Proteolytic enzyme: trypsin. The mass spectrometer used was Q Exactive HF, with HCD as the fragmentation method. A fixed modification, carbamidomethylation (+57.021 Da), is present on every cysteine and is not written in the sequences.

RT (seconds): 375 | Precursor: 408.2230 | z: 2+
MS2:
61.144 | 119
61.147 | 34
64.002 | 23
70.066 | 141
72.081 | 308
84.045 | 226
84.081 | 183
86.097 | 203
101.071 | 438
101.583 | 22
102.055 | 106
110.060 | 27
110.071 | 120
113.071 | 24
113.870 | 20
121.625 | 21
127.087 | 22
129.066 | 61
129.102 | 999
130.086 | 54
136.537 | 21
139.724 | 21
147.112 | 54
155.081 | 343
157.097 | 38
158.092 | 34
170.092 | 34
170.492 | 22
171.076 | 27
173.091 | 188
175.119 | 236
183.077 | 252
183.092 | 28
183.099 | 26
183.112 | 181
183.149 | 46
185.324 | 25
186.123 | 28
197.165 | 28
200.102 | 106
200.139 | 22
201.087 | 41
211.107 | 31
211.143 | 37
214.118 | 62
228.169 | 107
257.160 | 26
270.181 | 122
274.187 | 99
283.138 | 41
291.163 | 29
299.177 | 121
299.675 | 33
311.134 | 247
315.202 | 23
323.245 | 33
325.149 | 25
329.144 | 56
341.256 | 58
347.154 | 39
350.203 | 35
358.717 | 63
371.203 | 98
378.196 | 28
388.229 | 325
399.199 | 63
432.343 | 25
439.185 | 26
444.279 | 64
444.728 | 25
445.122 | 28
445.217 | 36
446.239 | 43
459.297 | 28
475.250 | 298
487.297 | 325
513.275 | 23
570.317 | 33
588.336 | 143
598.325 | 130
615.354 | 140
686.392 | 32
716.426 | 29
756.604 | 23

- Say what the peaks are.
  175.119 = y1 +R; 274.187 = y2 +V; 388.229 = y3 +N; 487.297 = y4 +V; 615.354 = y5 +Q; 686.392 = y6 +A; 201.087 = b2 +EA; 329.144 = b3 +Q; 158.092 = y1-NH3; 257.160 = y2-NH3; 371.203 = y3-NH3; 598.325 = y5-NH3; 183.077 = b2-H2O; 311.134 = b3-H2O; 102.055 = a1; 173.091 = a2; 72.081 = imm(V); 84.045 = imm(E-H2O); 101.071 = imm(Q)

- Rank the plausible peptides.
  1) EAQVNVR (99%)